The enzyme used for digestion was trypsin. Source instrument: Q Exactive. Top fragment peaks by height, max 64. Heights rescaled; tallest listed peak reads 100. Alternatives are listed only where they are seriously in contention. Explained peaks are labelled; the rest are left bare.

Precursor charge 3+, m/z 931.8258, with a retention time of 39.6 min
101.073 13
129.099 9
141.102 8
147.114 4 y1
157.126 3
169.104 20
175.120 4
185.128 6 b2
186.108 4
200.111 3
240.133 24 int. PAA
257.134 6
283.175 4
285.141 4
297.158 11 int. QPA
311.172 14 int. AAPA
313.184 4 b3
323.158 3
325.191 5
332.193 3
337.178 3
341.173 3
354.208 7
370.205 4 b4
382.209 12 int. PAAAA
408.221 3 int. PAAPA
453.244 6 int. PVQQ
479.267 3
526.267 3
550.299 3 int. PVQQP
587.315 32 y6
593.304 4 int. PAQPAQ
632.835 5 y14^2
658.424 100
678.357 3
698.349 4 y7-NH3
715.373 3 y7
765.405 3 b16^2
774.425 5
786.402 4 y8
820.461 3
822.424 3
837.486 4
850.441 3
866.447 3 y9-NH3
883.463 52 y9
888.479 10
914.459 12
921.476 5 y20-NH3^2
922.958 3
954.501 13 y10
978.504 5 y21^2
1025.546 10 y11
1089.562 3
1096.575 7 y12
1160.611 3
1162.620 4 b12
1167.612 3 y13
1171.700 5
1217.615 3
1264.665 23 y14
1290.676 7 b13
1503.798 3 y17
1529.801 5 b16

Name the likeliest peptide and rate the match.
LAQGPGGEKPVQQPAAPAAAAPAQPAQGSK
Chance of being right: 99%

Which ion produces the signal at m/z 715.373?
The ion at m/z 715.373 is y7, corresponding to the last 7 residues (QPAQGSK), charge 1+.

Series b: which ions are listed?
b2, b3, b4, b12, b13 and b16.

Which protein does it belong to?
Ribosomal protein L19 (LOC102577496, M1BIS3), residues 181 to 210.